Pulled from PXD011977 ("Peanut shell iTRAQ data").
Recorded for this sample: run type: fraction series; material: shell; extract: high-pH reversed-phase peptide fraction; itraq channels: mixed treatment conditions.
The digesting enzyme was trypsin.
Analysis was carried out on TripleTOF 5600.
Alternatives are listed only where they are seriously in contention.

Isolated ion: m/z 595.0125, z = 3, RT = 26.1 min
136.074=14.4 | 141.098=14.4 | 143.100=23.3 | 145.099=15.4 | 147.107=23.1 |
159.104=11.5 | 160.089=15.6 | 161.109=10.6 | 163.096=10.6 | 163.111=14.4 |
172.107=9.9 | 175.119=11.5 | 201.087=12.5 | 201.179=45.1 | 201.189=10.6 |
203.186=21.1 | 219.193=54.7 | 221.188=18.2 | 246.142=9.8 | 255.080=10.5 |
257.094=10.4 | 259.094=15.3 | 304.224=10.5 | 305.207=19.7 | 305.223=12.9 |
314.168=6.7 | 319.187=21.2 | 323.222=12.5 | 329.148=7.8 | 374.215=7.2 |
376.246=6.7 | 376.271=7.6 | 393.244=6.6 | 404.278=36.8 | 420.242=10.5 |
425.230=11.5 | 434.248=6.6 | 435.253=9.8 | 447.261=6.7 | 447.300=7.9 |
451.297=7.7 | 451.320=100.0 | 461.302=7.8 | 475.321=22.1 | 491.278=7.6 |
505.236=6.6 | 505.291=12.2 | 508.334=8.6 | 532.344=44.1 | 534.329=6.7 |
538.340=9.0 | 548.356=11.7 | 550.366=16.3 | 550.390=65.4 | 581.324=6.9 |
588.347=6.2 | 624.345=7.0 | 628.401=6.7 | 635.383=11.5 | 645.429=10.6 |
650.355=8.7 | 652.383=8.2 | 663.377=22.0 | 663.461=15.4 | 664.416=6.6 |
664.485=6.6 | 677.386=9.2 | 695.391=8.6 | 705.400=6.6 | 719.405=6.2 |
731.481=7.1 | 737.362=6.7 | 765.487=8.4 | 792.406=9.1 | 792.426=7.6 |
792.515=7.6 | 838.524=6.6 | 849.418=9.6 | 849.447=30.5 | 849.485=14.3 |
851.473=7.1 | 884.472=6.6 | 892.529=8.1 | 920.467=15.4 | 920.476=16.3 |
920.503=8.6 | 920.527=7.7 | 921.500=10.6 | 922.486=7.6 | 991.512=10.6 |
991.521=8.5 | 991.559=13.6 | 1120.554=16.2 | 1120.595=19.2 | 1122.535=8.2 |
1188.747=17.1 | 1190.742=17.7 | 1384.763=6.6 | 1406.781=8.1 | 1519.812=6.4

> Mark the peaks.
y1 +K[iTRAQ8plex] at 451.320; y2 +V at 550.390; y3 +I at 663.461; y4 +E at 792.515; b1 +[iTRAQ8plex]-V at 404.278; b2 +A at 475.321; b3 +G at 532.344; b4 +M at 663.377; b5 +E at 792.426; b6 +G at 849.447; b7 +A at 920.476; b8 +A at 991.521; b9 +E at 1120.554; a4 at 635.383; int(EGAA) at 329.148

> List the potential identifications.
[iTRAQ8plex]-VAGMEGAAEIVK[iTRAQ8plex] (confident, 99%)

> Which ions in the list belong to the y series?
y1, y2, y3 and y4.

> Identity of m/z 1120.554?
That peak, m/z 1120.554, is b9: the first 9 residues (VAGMEGAAE), charge 1+.